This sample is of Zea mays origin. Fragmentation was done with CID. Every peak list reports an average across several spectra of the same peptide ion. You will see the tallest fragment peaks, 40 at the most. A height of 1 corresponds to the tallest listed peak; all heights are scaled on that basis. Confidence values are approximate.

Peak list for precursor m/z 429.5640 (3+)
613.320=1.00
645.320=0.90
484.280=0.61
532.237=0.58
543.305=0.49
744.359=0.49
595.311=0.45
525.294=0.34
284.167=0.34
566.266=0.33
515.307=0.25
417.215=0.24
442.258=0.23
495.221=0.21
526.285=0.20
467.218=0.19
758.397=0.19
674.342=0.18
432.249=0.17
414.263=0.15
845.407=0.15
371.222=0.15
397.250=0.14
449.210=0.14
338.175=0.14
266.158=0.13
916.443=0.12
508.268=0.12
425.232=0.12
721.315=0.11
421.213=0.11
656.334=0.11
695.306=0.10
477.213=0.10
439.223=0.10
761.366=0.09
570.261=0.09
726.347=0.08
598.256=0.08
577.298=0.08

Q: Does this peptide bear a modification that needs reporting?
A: No, none.

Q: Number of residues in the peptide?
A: The peptide is 11 residues long.

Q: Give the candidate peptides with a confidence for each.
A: KIEATMESLHK
Estimated confidence: secure
Other candidates: none

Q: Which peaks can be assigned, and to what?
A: y2-H2O = 266.158, y2 = 284.167, int. SLH = 338.175, b3 = 371.222, y3 = 397.250, a4 = 414.263, b4-NH3 = 425.232, b4 = 442.258, int. ESLH = 467.218, y4 = 484.280, a5 = 515.307, b5-H2O = 525.294, b5 = 543.305, y5-H2O = 595.311, y5 = 613.320, b6-H2O = 656.334, b6 = 674.342, y6-H2O = 726.347, y6 = 744.359, y7 = 845.407, y8 = 916.443

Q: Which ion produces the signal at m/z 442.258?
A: The peak at m/z 442.258 belongs to b4, i.e. the first 4 residues (KIEA), charge 1+.

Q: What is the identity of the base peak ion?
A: That's y5 at m/z 613.320, in other words the last 5 residues (ESLHK), charge 1+.

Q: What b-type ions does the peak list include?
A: b3, b4, b5 and b6.

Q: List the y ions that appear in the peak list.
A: y2, y3, y4, y5, y6, y7 and y8.